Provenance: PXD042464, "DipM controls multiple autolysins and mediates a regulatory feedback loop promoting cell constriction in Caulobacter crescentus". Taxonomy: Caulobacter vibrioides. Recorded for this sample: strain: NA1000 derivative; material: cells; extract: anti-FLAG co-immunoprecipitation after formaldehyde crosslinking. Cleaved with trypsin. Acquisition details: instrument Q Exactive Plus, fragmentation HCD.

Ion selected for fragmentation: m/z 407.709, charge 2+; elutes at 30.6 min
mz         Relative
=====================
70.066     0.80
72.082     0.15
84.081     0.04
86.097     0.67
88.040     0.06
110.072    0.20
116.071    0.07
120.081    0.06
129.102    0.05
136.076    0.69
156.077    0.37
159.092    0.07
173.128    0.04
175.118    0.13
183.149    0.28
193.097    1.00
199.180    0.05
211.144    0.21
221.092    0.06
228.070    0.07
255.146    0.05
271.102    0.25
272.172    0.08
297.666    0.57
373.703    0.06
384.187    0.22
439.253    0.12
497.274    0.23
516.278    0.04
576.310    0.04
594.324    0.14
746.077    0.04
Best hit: GYPLLDH
How sure: firm, 99%
Modified residues: none | Monoisotopic mass: 813.4021 Da | Explained intensity: 86% | Source protein: Soluble lytic murein transglycosylase SdpA (sdpA, A0A0H3C7P1) | Residues: 512-518
Labelled peaks: y1 156.077, y2 271.102, y3 384.187, y4 497.274, y5 594.324, y5(2+) 297.666, b2 221.092, y5-H2O 576.310, a2 193.097, internal-PL-CO 183.149, internal-PL 211.144, internal-PLLD 439.253, imm P 70.066, imm L/I 86.097, imm D 88.040, imm H 110.072, imm Y 136.076